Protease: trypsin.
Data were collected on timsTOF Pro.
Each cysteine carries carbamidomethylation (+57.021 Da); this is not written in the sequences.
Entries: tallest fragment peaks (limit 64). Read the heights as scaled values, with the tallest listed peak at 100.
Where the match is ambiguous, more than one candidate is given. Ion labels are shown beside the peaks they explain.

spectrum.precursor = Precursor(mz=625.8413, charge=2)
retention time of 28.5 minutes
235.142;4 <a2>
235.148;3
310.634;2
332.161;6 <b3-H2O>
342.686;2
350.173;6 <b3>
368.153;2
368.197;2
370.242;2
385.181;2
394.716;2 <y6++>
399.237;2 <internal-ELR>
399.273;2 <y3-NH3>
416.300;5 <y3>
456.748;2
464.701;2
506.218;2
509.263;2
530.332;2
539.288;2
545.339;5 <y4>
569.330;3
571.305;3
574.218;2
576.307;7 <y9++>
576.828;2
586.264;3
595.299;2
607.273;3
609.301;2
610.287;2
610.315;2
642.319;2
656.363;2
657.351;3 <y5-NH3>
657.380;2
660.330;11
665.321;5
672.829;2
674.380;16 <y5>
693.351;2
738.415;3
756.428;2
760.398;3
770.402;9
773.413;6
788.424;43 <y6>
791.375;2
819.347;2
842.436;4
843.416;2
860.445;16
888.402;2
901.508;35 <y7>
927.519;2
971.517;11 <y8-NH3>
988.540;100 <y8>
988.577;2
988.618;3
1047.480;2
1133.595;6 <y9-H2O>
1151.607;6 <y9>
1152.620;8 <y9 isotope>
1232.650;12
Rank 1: VYSLNEELRK (0.99)
Chemical formula: C55H91N15O18
Calculated mass: 1249.6667 Da
Precursor error: +1.1 ppm
Intensity explained: 65%
Bonds covered: 7 of 9
Measured neutral mass: 1249.668 Da
Order not shown by the fragments: L8-K10